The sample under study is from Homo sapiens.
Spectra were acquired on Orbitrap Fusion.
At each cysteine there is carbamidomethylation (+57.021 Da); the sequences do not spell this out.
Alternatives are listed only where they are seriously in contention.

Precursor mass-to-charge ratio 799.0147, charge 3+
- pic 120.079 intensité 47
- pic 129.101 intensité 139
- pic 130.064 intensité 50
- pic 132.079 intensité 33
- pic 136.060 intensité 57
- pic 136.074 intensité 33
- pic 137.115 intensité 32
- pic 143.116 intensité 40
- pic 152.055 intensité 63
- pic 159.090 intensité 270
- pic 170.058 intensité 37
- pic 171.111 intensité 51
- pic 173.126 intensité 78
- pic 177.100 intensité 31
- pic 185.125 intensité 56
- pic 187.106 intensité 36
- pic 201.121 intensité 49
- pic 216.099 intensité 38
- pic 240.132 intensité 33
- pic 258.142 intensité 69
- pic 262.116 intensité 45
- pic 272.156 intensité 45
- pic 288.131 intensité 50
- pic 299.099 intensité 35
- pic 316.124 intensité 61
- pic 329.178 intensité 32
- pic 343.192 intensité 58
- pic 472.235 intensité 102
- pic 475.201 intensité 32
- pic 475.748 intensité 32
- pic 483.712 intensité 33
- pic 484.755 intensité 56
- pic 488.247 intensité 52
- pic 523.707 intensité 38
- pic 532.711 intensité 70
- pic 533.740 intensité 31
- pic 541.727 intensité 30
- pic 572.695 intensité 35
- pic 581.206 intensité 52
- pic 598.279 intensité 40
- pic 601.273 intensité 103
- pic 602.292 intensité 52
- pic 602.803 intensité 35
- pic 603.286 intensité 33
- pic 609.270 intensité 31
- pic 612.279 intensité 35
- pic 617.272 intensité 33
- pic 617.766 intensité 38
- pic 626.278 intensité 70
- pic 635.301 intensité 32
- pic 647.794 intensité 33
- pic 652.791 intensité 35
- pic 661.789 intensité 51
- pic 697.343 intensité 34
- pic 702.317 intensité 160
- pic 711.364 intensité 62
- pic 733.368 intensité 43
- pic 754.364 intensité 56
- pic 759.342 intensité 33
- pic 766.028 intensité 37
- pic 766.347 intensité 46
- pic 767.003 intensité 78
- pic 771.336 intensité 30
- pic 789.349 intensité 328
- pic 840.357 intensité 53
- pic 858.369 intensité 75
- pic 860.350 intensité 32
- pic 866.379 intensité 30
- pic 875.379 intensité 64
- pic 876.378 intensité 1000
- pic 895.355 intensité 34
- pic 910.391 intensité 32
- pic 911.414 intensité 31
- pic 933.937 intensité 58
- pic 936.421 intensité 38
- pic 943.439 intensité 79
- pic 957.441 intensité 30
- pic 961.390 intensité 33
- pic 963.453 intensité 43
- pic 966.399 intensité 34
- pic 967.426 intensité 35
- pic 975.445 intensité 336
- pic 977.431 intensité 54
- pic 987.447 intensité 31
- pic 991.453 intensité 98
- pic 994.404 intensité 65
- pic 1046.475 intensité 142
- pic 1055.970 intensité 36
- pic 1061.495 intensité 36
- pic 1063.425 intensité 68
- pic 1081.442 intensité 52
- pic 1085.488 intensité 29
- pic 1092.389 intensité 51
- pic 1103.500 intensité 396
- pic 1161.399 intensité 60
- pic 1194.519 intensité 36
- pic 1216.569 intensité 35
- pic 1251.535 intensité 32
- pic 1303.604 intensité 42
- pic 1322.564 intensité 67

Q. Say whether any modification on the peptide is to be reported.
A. Yes, specifically phosphorylation on S5, a heavy SILAC label on R6 and a heavy SILAC label on R22.

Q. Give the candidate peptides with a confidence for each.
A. WEDGS(+79.97)R(+10.01)DGVSLGAVSSTEEASR(+10.01)
Probability: 99%
Runners-up: -

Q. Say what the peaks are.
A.
143.12 → int LG-CO
159.09 → Imm-W
171.11 → int LG
173.13 → int SL-CO
185.13 → y1
187.11 → int VS
201.12 → int SL
240.13 → int SLG-H2O
258.14 → int SLG
272.16 → y2
288.13 → a2
316.12 → b2
329.18 → int SLGA
343.19 → y3
472.24 → y4
581.21 → b10-H2O 2+
601.27 → y5
626.28 → b12-H3PO4 2+
661.79 → b13-H3PO4 2+
702.32 → y6
766.35 → precursor-H3PO4 3+
771.34 → y7-H2O
789.35 → y7
858.37 → y8-H2O
876.38 → y8
895.36 → b8-H3PO4
933.94 → y19-H3PO4 2+
957.44 → y9-H2O
975.45 → y9
991.45 → y20-H3PO4 2+
994.40 → b9-H3PO4
1046.48 → y10
1055.97 → y21-H3PO4 2+
1081.44 → b10-H3PO4
1085.49 → y11-H2O
1092.39 → b9
1103.50 → y11
1161.40 → b10-H2O
1194.52 → b11-H3PO4
1216.57 → y12
1251.54 → b12-H3PO4
1303.60 → y13
1322.56 → b13-H3PO4

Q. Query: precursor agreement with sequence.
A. The computed m/z is 799.0153; the error is therefore -0.7 ppm.

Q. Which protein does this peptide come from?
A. Small integral membrane protein 1 (SMIM1, B2RUZ4), residues 13 to 34.

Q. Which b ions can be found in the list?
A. b2 and b9.

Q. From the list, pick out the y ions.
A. y1, y2, y3, y4, y5, y6, y7, y8, y9, y10, y11, y12 and y13.